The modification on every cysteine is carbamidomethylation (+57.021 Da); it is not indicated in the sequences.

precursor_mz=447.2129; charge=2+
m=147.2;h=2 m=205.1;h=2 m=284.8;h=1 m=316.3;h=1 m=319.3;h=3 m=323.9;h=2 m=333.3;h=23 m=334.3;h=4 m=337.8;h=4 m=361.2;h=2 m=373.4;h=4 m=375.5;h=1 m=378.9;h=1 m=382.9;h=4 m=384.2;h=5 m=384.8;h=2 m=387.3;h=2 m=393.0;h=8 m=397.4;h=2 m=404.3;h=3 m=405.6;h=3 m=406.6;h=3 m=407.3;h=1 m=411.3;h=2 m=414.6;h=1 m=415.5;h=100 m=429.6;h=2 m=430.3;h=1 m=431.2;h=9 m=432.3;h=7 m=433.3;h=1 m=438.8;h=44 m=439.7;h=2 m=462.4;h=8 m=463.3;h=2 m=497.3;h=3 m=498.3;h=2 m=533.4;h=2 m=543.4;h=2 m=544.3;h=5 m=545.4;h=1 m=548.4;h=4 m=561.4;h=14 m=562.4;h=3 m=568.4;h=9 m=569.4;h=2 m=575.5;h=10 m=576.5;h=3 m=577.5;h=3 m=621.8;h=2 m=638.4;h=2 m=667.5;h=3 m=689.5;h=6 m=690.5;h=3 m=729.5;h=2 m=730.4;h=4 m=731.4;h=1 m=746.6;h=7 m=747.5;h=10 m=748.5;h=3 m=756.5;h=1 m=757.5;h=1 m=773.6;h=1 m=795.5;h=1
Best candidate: M[Oxidation]GNIEWK
ID confidence: near certain
Lower-ranked matches: nothing close
Mods: oxidation on M1
Chemical formula: C39H60N10O12S
Calculated mass: 892.4113 Da
Error: -0.0 ppm
Explained intensity: 31%
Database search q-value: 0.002
Specificity: one end was not made by the enzyme
Order not shown by the fragments: none
Labelled peaks:
| m/z | ion |
|---|---|
| 205.1 | b2 |
| 319.3 | b3 |
| 333.3 | y2 |
| 404.3 | a4 |
| 462.4 | y3 |
| 463.3 | y3 isotope |
| 543.4 | b5-H2O |
| 544.3 | b5-NH3 |
| 545.4 | b5-NH3 isotope |
| 561.4 | b5 |
| 562.4 | b5 isotope |
| 575.5 | y4 |
| 576.5 | y4 isotope |
| 689.5 | y5 |
| 690.5 | y5 isotope |
| 730.4 | b6-NH3 |
| 731.4 | b6-NH3 isotope |
| 746.6 | y6 |
| 747.5 | b6 |
| 748.5 | b6 isotope |

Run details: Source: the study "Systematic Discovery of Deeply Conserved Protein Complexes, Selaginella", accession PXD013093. The sample was sourced from Selaginella moellendorffii. Native extract in Tris/NaCl/NP40 buffer; SEC or triple-column ion exchange (PolyWax, PolyWax, PolyCAT) HPLC fractionation; SP3 or ultrafiltration buffer exchange, reduction/alkylation, trypsin digest, C18 desalting; 75 min data-dependent LC-MS/MS on Orbitrap Fusion/Lumos. Sample details: run type: fraction series; material: green tissue; extract: native protein extract, size exclusion chromatography; fraction: SEC fraction 30. Protease for the digest: trypsin. The instrument used was Orbitrap Fusion Lumos. Fragment masses are of low resolution, good to about 0.5 m/z.